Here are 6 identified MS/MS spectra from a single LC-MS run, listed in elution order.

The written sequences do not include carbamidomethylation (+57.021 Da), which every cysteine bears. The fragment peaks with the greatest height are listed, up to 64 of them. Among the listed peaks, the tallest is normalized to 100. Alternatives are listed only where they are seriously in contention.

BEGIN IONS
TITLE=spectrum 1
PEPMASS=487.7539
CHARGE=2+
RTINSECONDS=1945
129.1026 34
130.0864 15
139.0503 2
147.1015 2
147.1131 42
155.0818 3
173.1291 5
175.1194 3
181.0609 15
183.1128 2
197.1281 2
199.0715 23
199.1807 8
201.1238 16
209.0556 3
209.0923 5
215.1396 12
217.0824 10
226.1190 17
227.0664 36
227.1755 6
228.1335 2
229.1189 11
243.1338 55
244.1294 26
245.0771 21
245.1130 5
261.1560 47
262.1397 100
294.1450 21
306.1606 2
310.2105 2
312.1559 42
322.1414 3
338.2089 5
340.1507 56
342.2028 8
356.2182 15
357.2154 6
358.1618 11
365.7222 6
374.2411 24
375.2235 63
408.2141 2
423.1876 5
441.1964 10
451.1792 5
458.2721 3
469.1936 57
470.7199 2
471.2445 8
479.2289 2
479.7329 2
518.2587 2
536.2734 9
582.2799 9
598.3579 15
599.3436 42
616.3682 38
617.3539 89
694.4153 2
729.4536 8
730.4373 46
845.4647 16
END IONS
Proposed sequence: EDLELIN[Deamidated]K (confidence 99%)
Calculated mass: 973.4968 Da; Explained intensity: 72%
Ion assignments:
262.1397,y2
617.3539,y5
375.2235,y3
469.1936,b4-H2O
340.1507,b3-H2O
243.1338,int LE
730.4373,y6
147.1131,y1
599.3436,y5-H2O
227.0664,b2-H2O
129.1026,y1-H2O
244.1294,y2-H2O
245.0771,b2
845.4647,y7
201.1238,int DL-CO
356.2182,int LEL
130.0864,y1-NH3
215.1396,int LE-CO
358.1618,b3
229.1189,int DL
217.0824,a2
582.2799,b5-H2O
471.2445,int DLEL
199.1807,int LI-CO
342.2028,int LIN[Deamidated]
365.7222,y6++
227.1755,int LI
357.2154,y3-H2O
245.1130,y2-NH3
338.2089,int LEL-H2O

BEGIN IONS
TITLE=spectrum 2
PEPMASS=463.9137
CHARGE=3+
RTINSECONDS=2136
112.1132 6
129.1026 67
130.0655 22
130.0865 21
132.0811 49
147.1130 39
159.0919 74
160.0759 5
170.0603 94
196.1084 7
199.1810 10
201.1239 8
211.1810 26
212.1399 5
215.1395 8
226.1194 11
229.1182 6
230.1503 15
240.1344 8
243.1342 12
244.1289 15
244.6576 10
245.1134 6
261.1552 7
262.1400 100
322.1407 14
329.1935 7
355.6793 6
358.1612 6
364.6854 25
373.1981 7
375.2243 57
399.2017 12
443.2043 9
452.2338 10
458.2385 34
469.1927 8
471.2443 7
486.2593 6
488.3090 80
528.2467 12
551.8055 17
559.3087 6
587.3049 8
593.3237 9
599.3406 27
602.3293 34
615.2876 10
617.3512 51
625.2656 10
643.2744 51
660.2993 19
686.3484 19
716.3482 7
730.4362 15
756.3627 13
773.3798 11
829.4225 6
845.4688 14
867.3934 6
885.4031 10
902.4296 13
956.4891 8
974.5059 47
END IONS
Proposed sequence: WTKEDLELIN[Deamidated]K (confidence 99%)
Calculated mass: 1388.7187 Da; Explained intensity: 72%
Ion assignments:
262.1400,y2
488.3090,y4
159.0919,imm. W
129.1026,y1-H2O
375.2243,y3
643.2744,b5-NH3
617.3512,y5
974.5059,y8
147.1130,y1
602.3293,y10++
458.2385,precursor-NH3+++
599.3406,y5-H2O
130.0865,y1-NH3
660.2993,b5
551.8055,y9++
230.1503,int TK
244.1289,y2-H2O
730.4362,y6
322.1407,b5-NH3++
845.4688,y7
756.3627,b6-NH3
902.4296,b7
528.2467,b4-NH3
399.2017,b3-NH3
243.1342,int LE
773.3798,b6
885.4031,b7-NH3
244.6576,y4++
593.3237,y10-H2O++
443.2043,b7-NH3++
215.1395,int LE-CO
956.4891,y8-H2O
201.1239,int DL-CO
471.2443,int DLEL
245.1134,y2-NH3
358.1612,int EDL
229.1182,int DL
486.2593,int KEDL
212.1399,int TK-H2O

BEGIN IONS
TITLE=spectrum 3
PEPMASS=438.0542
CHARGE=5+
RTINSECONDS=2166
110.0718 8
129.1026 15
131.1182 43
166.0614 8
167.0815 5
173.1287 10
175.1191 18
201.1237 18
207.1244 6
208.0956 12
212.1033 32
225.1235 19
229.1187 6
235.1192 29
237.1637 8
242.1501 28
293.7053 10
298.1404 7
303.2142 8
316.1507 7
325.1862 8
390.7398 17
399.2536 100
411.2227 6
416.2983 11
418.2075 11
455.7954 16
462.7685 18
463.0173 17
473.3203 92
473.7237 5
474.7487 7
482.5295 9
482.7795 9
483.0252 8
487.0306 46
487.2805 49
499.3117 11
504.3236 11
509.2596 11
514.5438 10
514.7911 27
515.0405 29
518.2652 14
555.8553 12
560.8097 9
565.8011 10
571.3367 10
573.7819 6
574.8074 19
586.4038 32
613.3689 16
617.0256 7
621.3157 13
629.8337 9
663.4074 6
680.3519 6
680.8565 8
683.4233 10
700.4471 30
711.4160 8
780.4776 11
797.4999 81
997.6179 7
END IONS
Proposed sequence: LQPHSNGKVDLSLPNIGIKR (confidence 99%)
Calculated mass: 2185.2331 Da; Explained intensity: 59%
Ion assignments:
399.2536,y7++
473.3203,y4
797.4999,y7
586.4038,y5
212.1033,int PN
700.4471,y6
235.1192,int PH
242.1501,b2
225.1235,b2-NH3
201.1237,int LS
175.1191,y1
390.7398,y7-NH3++
613.3689,y11++
455.7954,y8++
555.8553,y10++
499.3117,y9++
780.4776,y7-NH3
416.2983,y3
173.1287,int LS-CO
293.7053,y5++
683.4233,y6-NH3
629.8337,b12-H2O++
325.1862,int LPN
303.2142,y2
237.1637,y4++
110.0718,imm. H
316.1507,int DLS
298.1404,int DLS-H2O
997.6179,y9
229.1187,int DL
207.1244,int PH-CO

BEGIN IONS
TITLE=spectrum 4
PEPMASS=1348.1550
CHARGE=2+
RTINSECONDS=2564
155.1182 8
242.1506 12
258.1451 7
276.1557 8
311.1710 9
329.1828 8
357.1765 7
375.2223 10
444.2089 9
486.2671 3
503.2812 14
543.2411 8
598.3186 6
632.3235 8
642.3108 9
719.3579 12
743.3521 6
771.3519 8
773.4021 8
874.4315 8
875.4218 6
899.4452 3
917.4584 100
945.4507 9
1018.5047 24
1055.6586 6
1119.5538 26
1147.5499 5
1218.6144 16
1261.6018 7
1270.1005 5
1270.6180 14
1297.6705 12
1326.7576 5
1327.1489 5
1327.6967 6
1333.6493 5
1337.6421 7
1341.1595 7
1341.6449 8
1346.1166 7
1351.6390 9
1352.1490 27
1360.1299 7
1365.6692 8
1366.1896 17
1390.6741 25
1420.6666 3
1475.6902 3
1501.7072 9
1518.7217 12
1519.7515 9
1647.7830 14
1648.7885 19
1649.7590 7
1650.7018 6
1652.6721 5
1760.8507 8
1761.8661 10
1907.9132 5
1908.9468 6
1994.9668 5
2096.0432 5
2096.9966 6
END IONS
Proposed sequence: [Carbamyl]-LQSLDTSFLEQGDVTTPTSEQVEK (confidence 99%)
Calculated mass: 2694.2872 Da; Explained intensity: 62%
Ion assignments:
917.4584,y8
1119.5538,y10
1390.6741,y13
1018.5047,y9
1648.7885,y15 13C
1218.6144,y11
1647.7830,y15
503.2812,y4
1518.7217,y14
719.3579,y6
1761.8661,y16 13C
375.2223,y3
444.2089,int QSLD
1501.7072,y14-NH3
945.4507,y17-H2O++
642.3108,int PTSEQV
311.1710,int QSL-H2O
1760.8507,y16
543.2411,int PTSEQ
632.3235,y5
329.1828,int QSL
771.3519,b7-NH3
276.1557,y2
1261.6018,y23-NH3++
357.1765,int EQV
258.1451,y2-H2O
1333.6493,y12
1907.9132,y17
1994.9668,y18
1270.1005,y23++
899.4452,y8-H2O

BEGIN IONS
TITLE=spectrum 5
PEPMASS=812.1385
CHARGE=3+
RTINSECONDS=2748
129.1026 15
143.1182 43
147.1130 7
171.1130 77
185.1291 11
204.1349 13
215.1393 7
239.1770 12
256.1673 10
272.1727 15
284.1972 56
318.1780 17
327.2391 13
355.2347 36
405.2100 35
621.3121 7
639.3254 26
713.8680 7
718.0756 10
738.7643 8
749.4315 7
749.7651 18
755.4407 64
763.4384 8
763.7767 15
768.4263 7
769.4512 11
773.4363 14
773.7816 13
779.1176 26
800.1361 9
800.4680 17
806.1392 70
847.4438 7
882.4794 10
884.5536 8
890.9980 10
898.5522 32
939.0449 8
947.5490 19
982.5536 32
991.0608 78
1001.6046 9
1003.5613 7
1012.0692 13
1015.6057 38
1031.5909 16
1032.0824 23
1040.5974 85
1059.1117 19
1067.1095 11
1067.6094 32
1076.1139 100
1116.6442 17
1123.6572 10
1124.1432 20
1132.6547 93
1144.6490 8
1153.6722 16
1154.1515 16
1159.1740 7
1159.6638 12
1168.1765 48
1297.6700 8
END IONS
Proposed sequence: VALAVSLNLRTFLRLQPHSNGK (confidence 99%)
Calculated mass: 2433.3968 Da; Explained intensity: 80%
Ion assignments:
1076.1139,y19++
1132.6547,y20++
1040.5974,y18++
991.0608,y17++
171.1130,b2
806.1392,precursor-H2O+++
755.4407,y20+++
284.1972,b3
1168.1765,y21++
143.1182,a2
1015.6057,b18++
355.2347,b4
405.2100,y4
1067.6094,y19-NH3++
898.5522,b16++
982.5536,y17-NH3++
639.3254,y6
779.1176,y21+++
1032.0824,y18-NH3++
1124.1432,y20-NH3++
947.5490,y16++
318.1780,y3
1031.5909,y18-H2O++
129.1026,y1-H2O
204.1349,y2
327.2391,a4
1159.6638,y21-NH3++
185.1291,int AL
1067.1095,y19-H2O++
890.9980,y15++
256.1673,int ALA
1123.6572,y20-H2O++
1144.6490,b21++
1159.1740,y21-H2O++
621.3121,y6-H2O
147.1130,y1
768.4263,y13-H2O++

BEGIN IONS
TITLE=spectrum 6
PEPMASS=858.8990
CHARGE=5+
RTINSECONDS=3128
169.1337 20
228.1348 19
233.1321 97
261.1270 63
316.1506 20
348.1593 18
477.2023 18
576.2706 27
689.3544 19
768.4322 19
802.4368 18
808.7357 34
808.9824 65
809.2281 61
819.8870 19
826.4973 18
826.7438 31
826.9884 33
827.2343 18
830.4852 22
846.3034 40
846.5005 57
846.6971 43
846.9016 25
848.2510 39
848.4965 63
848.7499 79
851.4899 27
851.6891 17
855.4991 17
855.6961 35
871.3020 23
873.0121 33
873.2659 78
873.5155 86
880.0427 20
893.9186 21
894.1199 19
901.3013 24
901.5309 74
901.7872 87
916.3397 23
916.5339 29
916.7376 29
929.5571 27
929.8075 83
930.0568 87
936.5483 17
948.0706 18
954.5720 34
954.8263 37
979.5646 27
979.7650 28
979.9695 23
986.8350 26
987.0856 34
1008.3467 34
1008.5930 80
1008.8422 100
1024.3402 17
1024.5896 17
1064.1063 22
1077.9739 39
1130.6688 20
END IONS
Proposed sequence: M[Oxidation]LSEVLLVSAPGKVILHGEHAVVHGKVALAVSLNLRTFLR (confidence 90%)
Calculated mass: 4289.4562 Da; Explained intensity: 19%
Ion assignments:
233.1321,a2
901.5309,y7-H2O
261.1270,b2
1077.9739,y30+++
855.6961,precursor-NH3^5 13C
576.2706,b5
1130.6688,y32+++
689.3544,b6
477.2023,b4
348.1593,b3
948.0706,y17++
802.4368,b7
855.4991,precursor-NH3^5

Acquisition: Source organism: Homo sapiens. Proteolysis was carried out with trypsin. Note that fragmentation was by HCD.